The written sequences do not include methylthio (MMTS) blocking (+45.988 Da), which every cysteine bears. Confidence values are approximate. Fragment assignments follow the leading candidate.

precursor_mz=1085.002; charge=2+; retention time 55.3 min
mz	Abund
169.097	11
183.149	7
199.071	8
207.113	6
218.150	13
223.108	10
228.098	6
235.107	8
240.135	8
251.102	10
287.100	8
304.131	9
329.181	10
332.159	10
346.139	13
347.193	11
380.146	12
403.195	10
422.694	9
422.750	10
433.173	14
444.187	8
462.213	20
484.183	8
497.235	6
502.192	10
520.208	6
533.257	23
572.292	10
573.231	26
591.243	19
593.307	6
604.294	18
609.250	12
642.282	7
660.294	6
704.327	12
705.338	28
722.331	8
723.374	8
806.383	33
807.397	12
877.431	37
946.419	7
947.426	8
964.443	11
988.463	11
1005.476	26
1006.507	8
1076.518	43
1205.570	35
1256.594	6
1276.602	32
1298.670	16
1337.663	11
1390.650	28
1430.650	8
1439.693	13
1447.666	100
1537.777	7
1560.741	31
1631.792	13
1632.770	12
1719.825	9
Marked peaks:
- y2 +AK, 218.150
- y3 +E, 347.193
- y4 +D, 462.213
- y5 +A, 533.257
- y6 +A, 604.294
- y7 +T, 705.338
- y8 +T, 806.383
- y9 +A, 877.431
- y10 +Q, 1005.476
- y11 +A, 1076.518
- y12 +E, 1205.570
- y13 +A, 1276.602
- y14 +N, 1390.650
- y15 +G, 1447.666
- y16 +L, 1560.741
- y17 +A, 1631.792
- b6, 609.250
- b7 +L, 722.331
- b10 +GNA, 964.443
- y3-H2O, 329.181
- y10-NH3, 988.463
- y15-NH3, 1430.650
- y17-H2O^2+, 807.397
- b2-H2O, 199.071
- b3-H2O, 346.139
- b4-H2O, 433.173
- b5-H2O, 520.208
- b6-H2O, 591.243
- b7-H2O, 704.327
- b10-H2O, 946.419
- b10-NH3, 947.426
- internal-SF-CO, 207.113
- internal-SF, 235.107
Matches:
  ESFSSALGNAEAQATTAADEAK [99%]
Calculated monoisotopic mass: 2167.9869 Da
Share of listed intensity explained: 69%
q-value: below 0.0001
Precursor neutral mass: 2167.989 Da

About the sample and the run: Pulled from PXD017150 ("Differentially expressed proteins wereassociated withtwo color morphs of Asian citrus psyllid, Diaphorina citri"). Sample organism: Diaphorina citri. For digestion, trypsin was used. These spectra were measured on Q Exactive.